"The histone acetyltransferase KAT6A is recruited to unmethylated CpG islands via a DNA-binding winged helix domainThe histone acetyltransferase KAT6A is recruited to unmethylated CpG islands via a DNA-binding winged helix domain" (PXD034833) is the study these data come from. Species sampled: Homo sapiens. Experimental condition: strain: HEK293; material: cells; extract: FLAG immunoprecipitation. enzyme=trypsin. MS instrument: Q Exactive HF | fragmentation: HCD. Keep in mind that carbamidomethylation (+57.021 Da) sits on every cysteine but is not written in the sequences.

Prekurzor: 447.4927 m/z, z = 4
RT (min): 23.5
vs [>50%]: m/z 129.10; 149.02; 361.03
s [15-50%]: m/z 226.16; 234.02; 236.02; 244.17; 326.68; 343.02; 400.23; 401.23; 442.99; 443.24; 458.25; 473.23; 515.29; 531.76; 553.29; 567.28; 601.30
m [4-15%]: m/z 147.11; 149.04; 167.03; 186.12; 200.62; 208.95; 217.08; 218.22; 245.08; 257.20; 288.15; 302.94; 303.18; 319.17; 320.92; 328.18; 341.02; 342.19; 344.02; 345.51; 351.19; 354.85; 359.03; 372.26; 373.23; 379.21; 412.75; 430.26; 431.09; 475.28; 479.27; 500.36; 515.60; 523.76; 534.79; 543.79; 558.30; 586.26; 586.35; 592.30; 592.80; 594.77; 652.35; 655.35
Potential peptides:
#1 RMLGKDEDENVKKPK (99%)
Modified residues: none | Calculated mass: 1785.9407 Da | Mass error: +0.5 ppm | Share of listed intensity explained: 44% | Cleavages seen: 12 of 14 | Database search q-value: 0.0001 | Source protein: Nucleolar protein 14 (NOP14, P78316) | Residues: 296-310 | Measured neutral mass: 1785.942 Da
Explained peaks:
  129.10 y1-H2O
  147.11 y1
  226.16 y2-H2O
  244.17 y2
  288.15 b2
  342.19 b6-H2O(2+)
  351.19 b6(2+)
  372.26 y3
  401.23 b3
  412.75 y7-H2O(2+)
  430.26 a4
  442.99 parent-H2O(4+)
  443.24 parent-NH3(4+)
  458.25 b4
  473.23 b8(2+)
  479.27 y8(2+)
  500.36 y4
  534.79 y9-H2O(2+)
  543.79 y9(2+)
  586.26 b10-NH3(2+)
  586.35 b5
  592.30 y10-H2O(2+)
  592.80 y10-NH3(2+)
  594.77 b10(2+)
  601.30 y10(2+)